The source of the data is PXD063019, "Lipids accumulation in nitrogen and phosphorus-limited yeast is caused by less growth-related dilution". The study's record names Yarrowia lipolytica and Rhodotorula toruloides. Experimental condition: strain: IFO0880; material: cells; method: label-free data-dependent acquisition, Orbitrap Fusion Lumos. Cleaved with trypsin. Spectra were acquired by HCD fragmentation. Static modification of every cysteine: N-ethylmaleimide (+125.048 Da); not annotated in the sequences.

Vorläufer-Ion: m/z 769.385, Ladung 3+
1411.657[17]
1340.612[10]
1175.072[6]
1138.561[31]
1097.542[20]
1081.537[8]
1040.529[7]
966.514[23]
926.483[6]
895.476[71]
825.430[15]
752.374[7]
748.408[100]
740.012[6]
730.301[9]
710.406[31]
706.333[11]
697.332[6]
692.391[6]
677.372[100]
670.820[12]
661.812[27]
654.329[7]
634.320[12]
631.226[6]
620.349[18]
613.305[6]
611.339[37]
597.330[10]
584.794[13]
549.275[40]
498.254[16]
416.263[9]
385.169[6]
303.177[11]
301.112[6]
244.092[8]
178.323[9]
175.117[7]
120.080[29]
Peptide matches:
1) LPSEAIVDTNGAGDAFAGGFLGAR: medium, 80%
2) PLSEAIVDTNGAGDAFAGGFLGAR: very low, 20%
Peak labels for the leading candidate: 120.08 -> immonium F | 175.12 -> y(1) | 244.09 -> int(AGD) | 301.11 -> int(GAGD) | 303.18 -> y(3) | 385.17 -> int(PSEA) | 416.26 -> y(4) | 498.25 -> b(5) | 611.34 -> b(6) | 620.35 -> y(6) | 677.37 -> y(7) | 692.39 -> b(7)-H2O | 710.41 -> b(7) | 748.41 -> y(8) | 825.43 -> b(8) | 895.48 -> y(9) | 926.48 -> b(9) | 966.51 -> y(10) | 1040.53 -> b(10) | 1081.54 -> y(11) | 1097.54 -> b(11) | 1138.56 -> y(12) | 1411.66 -> b(15)